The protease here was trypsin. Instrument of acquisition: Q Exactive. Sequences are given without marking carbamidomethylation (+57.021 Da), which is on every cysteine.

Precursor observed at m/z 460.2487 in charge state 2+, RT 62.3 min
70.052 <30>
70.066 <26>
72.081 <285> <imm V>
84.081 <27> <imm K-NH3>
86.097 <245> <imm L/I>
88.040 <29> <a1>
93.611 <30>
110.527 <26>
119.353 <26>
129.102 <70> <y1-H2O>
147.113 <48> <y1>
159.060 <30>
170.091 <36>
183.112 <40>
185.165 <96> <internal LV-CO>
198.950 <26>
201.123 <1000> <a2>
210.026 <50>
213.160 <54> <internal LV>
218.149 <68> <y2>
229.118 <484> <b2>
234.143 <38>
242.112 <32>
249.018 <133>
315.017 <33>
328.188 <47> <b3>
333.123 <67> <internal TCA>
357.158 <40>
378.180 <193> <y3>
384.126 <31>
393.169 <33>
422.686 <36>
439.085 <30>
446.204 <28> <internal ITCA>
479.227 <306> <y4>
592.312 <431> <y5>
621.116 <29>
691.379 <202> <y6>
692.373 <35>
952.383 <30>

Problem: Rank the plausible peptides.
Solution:
  DLVITCAK	almost certain

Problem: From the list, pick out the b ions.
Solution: b2 and b3.

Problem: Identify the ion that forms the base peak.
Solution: Assignment for m/z 201.123: a2, i.e. the first 2 residues (DL), charge 1+, minus CO.

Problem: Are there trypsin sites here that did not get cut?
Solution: It has none.

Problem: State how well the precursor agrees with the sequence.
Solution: From the calculated m/z, 460.2495, an error of -1.7 ppm follows.